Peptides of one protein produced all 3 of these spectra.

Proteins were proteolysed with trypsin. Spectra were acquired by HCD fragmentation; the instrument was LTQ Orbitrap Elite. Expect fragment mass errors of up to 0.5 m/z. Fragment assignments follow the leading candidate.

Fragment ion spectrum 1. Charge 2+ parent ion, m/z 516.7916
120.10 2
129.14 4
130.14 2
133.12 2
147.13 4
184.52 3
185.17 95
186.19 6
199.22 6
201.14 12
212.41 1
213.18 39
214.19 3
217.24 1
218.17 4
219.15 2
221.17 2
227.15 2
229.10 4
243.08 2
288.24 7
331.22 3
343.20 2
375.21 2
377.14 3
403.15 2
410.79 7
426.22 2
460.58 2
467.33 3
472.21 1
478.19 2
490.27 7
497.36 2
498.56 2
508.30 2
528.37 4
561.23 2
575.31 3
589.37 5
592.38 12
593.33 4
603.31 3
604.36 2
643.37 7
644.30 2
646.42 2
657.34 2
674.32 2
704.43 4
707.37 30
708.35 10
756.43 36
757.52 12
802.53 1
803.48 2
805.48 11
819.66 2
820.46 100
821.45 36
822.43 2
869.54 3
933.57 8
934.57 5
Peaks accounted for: y1 +K = 147.13, y2 +A = 218.17, y3 +I = 331.22, y5 +NM(+15.99) = 592.38, y6 +D = 707.37, y7 +I = 820.46, y7²⁺ = 410.79, y8 +I = 933.57, y8²⁺ = 467.33, b2 +VI = 213.18, y1-H2O = 129.14, y2-NH3 = 201.14, y5-NH3 = 575.31, b8-NH3 = 869.54, a2 = 185.17, y5 M+1 = 593.33, y6 M+1 = 708.35, y7 M+1 = 821.45, y8 M+1 = 934.57
Peptide: VIIDNM(+15.99)IAK
Confidence: 99%

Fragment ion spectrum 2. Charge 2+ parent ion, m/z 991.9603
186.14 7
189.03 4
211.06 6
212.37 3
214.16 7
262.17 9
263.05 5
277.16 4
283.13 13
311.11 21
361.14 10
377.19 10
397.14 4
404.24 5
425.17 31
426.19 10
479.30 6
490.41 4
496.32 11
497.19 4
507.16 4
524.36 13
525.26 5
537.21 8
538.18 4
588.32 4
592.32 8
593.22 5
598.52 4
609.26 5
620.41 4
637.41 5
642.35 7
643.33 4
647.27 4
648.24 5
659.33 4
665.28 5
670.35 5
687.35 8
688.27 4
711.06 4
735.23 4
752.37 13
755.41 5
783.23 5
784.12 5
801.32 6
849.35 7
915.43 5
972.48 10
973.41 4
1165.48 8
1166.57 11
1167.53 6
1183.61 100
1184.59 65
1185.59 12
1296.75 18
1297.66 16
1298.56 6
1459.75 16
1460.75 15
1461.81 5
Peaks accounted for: y5 = 537.21, y6 +Q = 665.28, y7 +S = 752.37, y8 +Y = 915.43, y9 +G = 972.48, y11 +PN = 1183.61, y11²⁺ = 592.32, y12 +L = 1296.75, y13 +Y = 1459.75, b2 +YF = 311.11, b3 +N = 425.17, b4 +V = 524.36, b5 +Y = 687.35, y6-H2O = 647.27, y6-NH3 = 648.24, y11-H2O = 1165.48, y11-NH3 = 1166.57, b4-NH3 = 507.16, b5-NH3 = 670.35, a2 = 283.13, a3 = 397.14, a4 = 496.32, a5 = 659.33, b3 M+1 = 426.19, b4 M+1 = 525.26, b5 M+1 = 688.27, y9 M+1 = 973.41, y11-NH3 M+1 = 1167.53, y11 M+1 = 1184.59, y12 M+1 = 1297.66, y13 M+1 = 1460.75
Peptide: YFNVYLPNGYSQSDTSK
Confidence: 99%

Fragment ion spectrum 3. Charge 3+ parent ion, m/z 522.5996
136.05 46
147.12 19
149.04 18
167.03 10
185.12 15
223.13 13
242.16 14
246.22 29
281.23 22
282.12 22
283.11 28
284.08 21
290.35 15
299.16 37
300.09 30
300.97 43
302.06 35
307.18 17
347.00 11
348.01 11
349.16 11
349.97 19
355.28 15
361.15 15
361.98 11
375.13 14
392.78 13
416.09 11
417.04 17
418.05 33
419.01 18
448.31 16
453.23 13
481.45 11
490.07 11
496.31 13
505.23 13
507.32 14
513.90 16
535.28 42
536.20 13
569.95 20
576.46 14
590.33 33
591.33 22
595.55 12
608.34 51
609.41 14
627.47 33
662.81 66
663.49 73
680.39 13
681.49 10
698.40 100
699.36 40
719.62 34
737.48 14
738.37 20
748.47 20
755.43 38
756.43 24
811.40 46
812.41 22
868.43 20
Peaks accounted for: y1 +K = 147.12, y2 +V = 246.22, y3 +D = 361.15, y4 +S = 448.31, y5 +S = 535.28, y6 +Y = 698.40, y6²⁺ = 349.97, y7 +I = 811.40, y12²⁺ = 719.62, b4 = 507.32, b5 +T = 608.34, b6 +F = 755.43, b7 +I = 868.43, b5-H2O = 590.33, immonium Y = 136.05, y5 M+1 = 536.20, b5 M+1 = 609.41, y6 M+1 = 699.36, b6 M+1 = 756.43, y7 M+1 = 812.41
Peptide: KYTNTFIYSSDVK
Confidence: 99%

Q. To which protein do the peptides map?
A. cellulase (Ccel_0920, B8I8Q5, Ruminiclostridium cellulolyticum).

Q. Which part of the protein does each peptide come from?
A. YFNVYLPNGYSQSDTSK (71-87), VIIDNMIAK (117-125), KYTNTFIYSSDVK (275-287).

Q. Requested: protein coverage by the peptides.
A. The covered part amounts to 39 of 391 residues (10%).